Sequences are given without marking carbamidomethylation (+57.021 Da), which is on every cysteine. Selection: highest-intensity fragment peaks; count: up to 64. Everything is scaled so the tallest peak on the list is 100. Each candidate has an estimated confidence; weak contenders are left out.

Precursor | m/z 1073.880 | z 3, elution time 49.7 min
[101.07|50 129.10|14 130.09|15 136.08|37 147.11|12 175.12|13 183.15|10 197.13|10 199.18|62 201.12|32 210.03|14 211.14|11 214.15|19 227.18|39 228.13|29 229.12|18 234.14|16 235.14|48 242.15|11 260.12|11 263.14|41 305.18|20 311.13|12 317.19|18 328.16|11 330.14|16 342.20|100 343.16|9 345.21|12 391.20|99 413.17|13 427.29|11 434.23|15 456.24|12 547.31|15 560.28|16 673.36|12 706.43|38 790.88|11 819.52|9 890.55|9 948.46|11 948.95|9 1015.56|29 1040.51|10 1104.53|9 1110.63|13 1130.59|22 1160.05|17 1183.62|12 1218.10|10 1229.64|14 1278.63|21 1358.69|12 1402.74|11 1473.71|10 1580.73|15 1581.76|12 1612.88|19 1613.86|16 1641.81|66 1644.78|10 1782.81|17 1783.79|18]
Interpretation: ILDINSQVQQALLSDTSNPAYREDIEASK at M+1
Estimated confidence: 90%
Modifications: none; Molecular formula: C137H224N38O51; Calculated monoisotopic mass: 3217.6103 Da; Intensity explained: 42%; Protein: Sperm equatorial segment protein 1 (SPESP1, Q6UW49); Location: 230-258; Protein's organism: Homo sapiens; Stretches of unproven order: I4-Q7, V8-Q9, A11-L12, S14-D15, T16-N18, P19-D24
Peak assignments:
y1	147.11
y2	234.14
y3	305.18
y4	434.23
y5	547.31
y11	1278.63
y14	1580.73
y14^2	790.88
y16	1782.81
y17^2	948.46
y19^2	1040.51
y20^2	1104.53
y22^2	1218.10
b2	227.18
b3	342.20
y1-18	129.10
y1-17	130.09
y21-17^2	1160.05
a2	199.18
internal-QQA	328.16
internal-NSQ	330.14
internal-DIN	343.16
internal-LDIN	456.24
Q immonium	101.07
Y immonium	136.08

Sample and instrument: The origin of the sample is Homo sapiens. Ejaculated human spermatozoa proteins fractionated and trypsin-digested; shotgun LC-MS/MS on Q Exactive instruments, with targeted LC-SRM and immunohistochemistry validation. The sample: material: ejaculated spermatozoa. The sample was digested using trypsin. The technique used to fragment the peptides was HCD.